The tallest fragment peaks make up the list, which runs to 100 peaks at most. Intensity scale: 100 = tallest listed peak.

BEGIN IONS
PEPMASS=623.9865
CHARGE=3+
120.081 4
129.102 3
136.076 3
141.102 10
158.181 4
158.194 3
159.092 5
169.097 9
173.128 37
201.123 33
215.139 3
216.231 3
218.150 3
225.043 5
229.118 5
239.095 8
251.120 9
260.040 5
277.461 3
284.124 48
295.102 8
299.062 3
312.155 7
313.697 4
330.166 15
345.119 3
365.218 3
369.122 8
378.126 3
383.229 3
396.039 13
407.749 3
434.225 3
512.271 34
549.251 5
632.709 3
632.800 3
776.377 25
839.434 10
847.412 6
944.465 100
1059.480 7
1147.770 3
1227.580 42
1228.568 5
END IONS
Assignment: TVELSIPADPANLDSEAK
Estimated confidence: 99%
Alternative assignments: none in contention
Chemical formula: C80H132N20O31; Precursor mass error: +0.5 ppm; Share of listed intensity explained: 74%; Backbone bonds with an ion: 9 of 17; Protein match: Acetyl-CoA carboxylase 1 (ACACA, Q13085); Organism: Homo sapiens; Observed mass: 1868.938 Da; Residues the ladder does not order: T1-V2, L4-I6, P7-D9, N12-L13, S15-E16, A17-K18
Fragment assignments:
944.465	y_9
284.124	internal PAD
1227.580	y_12
173.128	a_2
512.271	b_5-H2O
201.123	b_2
776.377	y_7
330.166	b_3
141.102	internal PA-CO
169.097	internal PA
312.155	b_3-H2O
847.412	y_8
549.251	y_5
229.118	internal VE
218.150	y_2
129.102	y_1-H2O
434.225	y_4

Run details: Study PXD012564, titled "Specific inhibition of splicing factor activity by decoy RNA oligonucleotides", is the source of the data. Organism of origin: Homo sapiens. Recorded for this sample: strain: HEK293; material: nuclear extract; extract: biotinylated RNA oligonucleotide pull-down. The sample was digested using trypsin. Which instrument? Q Exactive. The peak lists were processed by MaxQuant, which moves fragments of known charge to their 1+ m/z.